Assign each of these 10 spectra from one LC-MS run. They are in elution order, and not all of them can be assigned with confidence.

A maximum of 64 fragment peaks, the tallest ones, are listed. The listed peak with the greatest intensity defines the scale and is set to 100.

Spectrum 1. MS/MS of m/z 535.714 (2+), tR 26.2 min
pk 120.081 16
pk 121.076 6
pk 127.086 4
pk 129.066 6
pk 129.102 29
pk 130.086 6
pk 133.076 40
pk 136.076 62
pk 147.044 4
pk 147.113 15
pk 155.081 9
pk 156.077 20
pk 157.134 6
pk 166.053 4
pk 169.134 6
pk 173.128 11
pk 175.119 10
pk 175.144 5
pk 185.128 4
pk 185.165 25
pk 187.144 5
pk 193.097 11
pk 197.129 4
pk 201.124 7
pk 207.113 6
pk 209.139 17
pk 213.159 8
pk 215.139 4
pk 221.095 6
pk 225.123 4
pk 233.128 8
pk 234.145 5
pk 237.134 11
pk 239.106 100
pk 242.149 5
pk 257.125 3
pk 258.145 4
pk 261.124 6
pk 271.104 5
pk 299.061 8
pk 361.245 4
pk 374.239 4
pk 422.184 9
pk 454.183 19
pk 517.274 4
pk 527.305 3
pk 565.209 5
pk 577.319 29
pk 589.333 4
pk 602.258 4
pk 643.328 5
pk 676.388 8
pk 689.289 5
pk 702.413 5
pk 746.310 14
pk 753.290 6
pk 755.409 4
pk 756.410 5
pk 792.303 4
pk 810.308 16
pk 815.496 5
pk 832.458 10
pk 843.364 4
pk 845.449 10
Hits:
1. YPGSTFM[Oxidation]DH - probable
Share of listed intensity explained: 29% | Cleavages seen: 6 of 8 | Protein match: ATP-citrate synthase (ACLY, P53396)
Labelled peaks: imm. F 120.081; imm. Y 136.076; y1 156.077; a2 233.128; b2 261.124; y2 271.104; y8-CH4SO^2 422.184; y8^2 454.183; y4 565.209; y5-CH4SO 602.258; y6-CH4SO 689.289; y7-CH4SO 746.310; y6 753.290; y7-H2O 792.303; y7 810.308; y8-CH4SO 843.364

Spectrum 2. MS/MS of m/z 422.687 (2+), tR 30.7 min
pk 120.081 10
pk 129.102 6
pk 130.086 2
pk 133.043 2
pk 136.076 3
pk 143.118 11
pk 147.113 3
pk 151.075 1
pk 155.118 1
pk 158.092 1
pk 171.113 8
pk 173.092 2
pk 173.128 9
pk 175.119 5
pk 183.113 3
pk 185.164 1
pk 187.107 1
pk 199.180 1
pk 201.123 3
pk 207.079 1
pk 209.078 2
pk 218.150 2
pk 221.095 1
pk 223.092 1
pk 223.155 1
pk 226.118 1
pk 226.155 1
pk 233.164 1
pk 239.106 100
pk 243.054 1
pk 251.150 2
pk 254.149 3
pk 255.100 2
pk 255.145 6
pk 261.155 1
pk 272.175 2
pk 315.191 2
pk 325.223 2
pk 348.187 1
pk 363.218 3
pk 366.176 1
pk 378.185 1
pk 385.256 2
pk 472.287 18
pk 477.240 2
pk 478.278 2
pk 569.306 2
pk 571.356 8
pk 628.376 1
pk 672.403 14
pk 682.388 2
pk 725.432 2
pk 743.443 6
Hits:
1. C[Carbamidomethyl]DFGFAK - uncertain
Labelled peaks: imm. F 120.081; y1-H2O 129.102; y1-NH3 130.086; a1 133.043; y1 147.113; y2-NH3 201.123; y2 218.150; y3-NH3 348.187; y5 569.306

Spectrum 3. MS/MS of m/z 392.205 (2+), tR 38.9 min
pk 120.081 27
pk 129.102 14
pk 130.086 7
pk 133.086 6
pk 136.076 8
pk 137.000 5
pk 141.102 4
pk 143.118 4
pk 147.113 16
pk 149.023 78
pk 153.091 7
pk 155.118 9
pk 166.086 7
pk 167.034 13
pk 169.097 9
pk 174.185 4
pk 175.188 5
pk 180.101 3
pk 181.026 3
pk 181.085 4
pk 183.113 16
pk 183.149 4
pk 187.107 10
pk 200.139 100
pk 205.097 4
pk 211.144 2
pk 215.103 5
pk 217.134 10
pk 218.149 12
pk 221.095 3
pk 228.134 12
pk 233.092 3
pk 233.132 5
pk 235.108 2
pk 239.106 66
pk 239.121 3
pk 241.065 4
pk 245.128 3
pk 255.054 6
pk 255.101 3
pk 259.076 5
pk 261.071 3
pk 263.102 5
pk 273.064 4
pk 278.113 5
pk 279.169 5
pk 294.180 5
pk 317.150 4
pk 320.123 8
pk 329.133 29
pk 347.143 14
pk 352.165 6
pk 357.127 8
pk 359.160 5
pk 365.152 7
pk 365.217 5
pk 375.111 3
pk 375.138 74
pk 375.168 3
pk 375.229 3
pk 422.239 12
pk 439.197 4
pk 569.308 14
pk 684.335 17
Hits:
1. VDFGFAK - probable
Share of listed intensity explained: 32% | Cleavages seen: 6 of 6
Labelled peaks: imm. F 120.081; y1-H2O 129.102; y1-NH3 130.086; y1 147.113; a2 187.107; y2-H2O 200.139; b2 215.103; y2 218.149; y3 365.217; y4 422.239; y5 569.308; y6 684.335

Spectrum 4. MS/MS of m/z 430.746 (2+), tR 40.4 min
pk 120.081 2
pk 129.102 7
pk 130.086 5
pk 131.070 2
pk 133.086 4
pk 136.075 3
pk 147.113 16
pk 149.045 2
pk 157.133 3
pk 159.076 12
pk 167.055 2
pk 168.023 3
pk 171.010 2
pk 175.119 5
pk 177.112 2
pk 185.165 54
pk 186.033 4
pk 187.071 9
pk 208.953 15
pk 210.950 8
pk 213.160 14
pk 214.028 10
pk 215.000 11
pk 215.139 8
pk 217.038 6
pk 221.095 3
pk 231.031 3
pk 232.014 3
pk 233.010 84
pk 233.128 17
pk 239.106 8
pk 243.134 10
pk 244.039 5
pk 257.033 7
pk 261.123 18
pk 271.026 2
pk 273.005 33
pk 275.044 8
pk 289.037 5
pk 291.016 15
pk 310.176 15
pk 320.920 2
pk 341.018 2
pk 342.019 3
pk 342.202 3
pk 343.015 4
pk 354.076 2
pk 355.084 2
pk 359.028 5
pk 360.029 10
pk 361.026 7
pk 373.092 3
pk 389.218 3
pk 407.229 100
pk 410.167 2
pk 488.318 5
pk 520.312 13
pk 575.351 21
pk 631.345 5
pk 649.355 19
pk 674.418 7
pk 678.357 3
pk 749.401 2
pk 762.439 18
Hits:
1. DAVSSLIR - favoured
Labelled peaks: a2 159.076; y1 175.119; b2 187.071; y4 488.318; y5 575.351; y6 674.418

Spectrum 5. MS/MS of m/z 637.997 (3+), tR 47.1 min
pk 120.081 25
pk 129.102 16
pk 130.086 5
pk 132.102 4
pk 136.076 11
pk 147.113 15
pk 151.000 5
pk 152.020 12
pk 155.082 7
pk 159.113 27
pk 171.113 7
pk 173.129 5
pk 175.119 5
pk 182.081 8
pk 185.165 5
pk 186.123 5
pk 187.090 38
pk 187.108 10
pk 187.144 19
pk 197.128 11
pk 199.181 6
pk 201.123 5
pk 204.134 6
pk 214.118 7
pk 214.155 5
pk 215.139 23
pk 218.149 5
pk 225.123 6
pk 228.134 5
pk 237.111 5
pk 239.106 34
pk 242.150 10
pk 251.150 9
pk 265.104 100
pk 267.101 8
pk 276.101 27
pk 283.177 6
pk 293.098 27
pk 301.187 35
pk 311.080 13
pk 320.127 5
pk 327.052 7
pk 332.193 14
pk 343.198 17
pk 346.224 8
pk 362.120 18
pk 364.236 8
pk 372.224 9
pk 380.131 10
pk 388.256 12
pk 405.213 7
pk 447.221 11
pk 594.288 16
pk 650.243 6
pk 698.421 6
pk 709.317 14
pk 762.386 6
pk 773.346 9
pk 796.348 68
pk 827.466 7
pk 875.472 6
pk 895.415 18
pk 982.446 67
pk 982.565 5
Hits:
1. LTGQNSGDVNVEINVAPGK - probable
Share of listed intensity explained: 19% | Cleavages seen: 8 of 18 | Protein match: Keratin, type I cytoskeletal 9 (KRT9, P35527)
Labelled peaks: y1-H2O 129.102; y1-NH3 130.086; y1 147.113; y2-H2O 186.123; y2-NH3 187.108; a2 187.144; b2-H2O 197.128; y2 204.134; b2 215.139; y3-H2O 283.177; y3 301.187; y4 372.224; y7 698.421; b8 773.346; y8 827.466

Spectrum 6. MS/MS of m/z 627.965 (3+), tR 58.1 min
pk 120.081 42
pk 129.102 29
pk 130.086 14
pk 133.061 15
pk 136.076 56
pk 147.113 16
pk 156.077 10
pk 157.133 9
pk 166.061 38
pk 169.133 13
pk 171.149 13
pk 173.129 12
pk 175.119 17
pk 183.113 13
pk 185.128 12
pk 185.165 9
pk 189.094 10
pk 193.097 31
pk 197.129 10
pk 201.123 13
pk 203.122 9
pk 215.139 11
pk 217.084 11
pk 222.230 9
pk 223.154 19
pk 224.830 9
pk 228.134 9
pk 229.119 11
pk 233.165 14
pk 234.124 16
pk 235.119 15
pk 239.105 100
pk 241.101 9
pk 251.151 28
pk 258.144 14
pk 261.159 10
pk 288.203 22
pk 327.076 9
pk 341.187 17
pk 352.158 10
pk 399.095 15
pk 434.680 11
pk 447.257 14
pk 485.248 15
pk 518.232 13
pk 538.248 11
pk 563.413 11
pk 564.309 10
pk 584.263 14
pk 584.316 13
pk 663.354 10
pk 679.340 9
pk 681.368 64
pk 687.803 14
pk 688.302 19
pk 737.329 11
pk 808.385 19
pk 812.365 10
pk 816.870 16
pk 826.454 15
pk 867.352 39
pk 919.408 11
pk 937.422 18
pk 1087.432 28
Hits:
1. IHTGVANDHEEDFELR - secure
Share of listed intensity explained: 21% | Cleavages seen: 9 of 15 | Protein match: Transportin-3 (TNPO3, Q9Y5L0)
Labelled peaks: imm. F 120.081; y1 175.119; a2 223.154; b2 251.151; y2 288.203; y4 564.309; y5 679.340; y11^2 687.803; y11^2 13C 688.302; y12^2 737.329; b8 808.385; y7-H2O 919.408; y7 937.422

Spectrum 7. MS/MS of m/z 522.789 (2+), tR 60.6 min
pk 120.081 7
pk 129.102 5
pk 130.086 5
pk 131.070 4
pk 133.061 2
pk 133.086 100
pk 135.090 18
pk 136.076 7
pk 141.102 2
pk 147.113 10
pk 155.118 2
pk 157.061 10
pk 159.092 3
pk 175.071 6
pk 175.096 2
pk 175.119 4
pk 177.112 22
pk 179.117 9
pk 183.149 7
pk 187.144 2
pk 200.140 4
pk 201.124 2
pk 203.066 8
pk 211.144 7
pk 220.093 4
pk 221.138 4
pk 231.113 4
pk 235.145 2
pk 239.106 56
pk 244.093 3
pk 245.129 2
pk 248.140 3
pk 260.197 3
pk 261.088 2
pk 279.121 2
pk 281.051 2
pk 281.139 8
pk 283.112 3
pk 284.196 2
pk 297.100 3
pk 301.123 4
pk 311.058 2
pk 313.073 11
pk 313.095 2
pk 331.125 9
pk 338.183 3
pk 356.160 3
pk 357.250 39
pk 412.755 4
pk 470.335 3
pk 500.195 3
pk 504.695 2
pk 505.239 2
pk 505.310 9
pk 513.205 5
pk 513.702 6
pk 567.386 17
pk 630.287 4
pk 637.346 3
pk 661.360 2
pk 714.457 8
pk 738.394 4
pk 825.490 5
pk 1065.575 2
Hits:
1. SDQFPLPLK - secure
Share of listed intensity explained: 26% | Cleavages seen: 7 of 8 | Protein match: Transportin-1 (TNPO1, Q92973)
Labelled peaks: imm. F 120.081; y1-H2O 129.102; y1-NH3 130.086; y1 147.113; a2 175.071; b2 203.066; y2 260.197; y5^2 284.196; b3 331.125; y3 357.250; y4 470.335; y5 567.386; y6 714.457; y7-NH3 825.490

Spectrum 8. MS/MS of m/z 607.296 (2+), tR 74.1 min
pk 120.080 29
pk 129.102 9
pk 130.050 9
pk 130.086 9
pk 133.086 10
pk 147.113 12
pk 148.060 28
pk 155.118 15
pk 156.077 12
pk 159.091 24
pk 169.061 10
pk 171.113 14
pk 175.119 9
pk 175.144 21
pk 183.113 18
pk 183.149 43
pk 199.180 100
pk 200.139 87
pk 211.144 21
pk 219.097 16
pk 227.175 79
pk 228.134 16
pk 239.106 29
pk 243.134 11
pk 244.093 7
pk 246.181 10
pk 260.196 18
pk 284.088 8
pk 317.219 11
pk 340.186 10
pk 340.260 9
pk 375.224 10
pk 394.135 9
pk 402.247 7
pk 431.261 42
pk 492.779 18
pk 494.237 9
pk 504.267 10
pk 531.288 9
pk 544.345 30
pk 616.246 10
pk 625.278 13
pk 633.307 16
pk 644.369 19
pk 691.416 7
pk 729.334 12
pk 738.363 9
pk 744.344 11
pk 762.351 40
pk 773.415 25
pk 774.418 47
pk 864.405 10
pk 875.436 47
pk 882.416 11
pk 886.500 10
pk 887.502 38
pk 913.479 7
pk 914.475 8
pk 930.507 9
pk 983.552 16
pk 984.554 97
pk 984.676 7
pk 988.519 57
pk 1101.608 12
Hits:
1. DGALHMIGSLAE - probable
Share of listed intensity explained: 8% | Cleavages seen: 7 of 11 | Protein match: Importin-7 (IPO7, O95373)
Labelled peaks: y1-H2O 130.050; y1 148.060; y2 219.097; b3 244.093; b5 494.237; b6 625.278; b7 738.363; b9-H2O 864.405; b9 882.416

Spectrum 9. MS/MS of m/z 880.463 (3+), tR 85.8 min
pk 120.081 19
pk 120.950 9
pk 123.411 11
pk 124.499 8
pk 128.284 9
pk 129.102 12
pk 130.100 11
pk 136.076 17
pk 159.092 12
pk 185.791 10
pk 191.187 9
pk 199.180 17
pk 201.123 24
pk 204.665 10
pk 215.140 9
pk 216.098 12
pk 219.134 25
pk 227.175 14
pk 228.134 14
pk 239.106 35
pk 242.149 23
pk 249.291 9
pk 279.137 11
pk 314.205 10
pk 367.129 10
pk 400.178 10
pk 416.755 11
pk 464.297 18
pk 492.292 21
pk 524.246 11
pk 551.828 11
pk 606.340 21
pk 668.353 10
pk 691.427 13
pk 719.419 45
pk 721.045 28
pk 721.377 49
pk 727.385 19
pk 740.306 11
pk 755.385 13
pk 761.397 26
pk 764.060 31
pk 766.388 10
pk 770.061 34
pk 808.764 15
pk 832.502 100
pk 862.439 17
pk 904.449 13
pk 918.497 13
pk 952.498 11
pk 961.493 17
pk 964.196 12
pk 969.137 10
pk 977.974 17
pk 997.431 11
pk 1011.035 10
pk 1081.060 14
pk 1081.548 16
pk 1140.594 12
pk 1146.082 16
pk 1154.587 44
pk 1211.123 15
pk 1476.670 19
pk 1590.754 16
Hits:
1. AGLLHNILPSQSTDLHHSVGTELLS - probable
Share of listed intensity explained: 41% | Cleavages seen: 9 of 24 | Protein match: DNA-dependent protein kinase catalytic subunit (PRKDC, P78527)
Labelled peaks: y2-H2O 201.123; y2 219.134; b3 242.149; y3-H2O 314.205; b8^2 416.755; a5 464.297; b5 492.292; b6 606.340; a7 691.427; b7 719.419; b8 832.502; y17^2 904.449; b18-H2O^2 952.498; b18^2 961.493; b19^2 1011.035; b21-H2O^2 1081.060; b21-NH3^2 1081.548; b22-NH3^2 1146.082; b22^2 1154.587; b23^2 1211.123

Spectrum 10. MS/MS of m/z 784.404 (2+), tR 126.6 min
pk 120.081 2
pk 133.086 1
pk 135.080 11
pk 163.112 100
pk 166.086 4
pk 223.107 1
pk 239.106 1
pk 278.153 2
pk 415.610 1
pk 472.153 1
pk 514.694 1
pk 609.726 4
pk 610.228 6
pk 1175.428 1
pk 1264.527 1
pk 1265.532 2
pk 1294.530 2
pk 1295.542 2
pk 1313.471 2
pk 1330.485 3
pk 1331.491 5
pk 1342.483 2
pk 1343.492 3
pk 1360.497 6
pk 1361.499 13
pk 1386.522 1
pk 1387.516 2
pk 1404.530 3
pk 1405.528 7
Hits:
1. LSDFNIIDTLGVGGF - uncertain
Labelled peaks: imm. F 120.081; y1 166.086; y2 223.107

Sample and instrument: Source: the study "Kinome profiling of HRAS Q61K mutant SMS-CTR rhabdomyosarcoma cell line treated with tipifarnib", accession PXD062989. The sample was taken from Homo sapiens. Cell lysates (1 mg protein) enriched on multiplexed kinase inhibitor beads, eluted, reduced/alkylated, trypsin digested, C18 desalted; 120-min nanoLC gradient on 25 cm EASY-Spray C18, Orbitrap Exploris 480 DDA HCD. Recorded for this sample: strain: SMS-CTR; material: rhabdomyosarcoma cell line; genotype: HRAS Q61K mutant; extract: multiplexed kinase inhibitor bead enrichment. Enzyme: trypsin. Peptide fragmentation: HCD.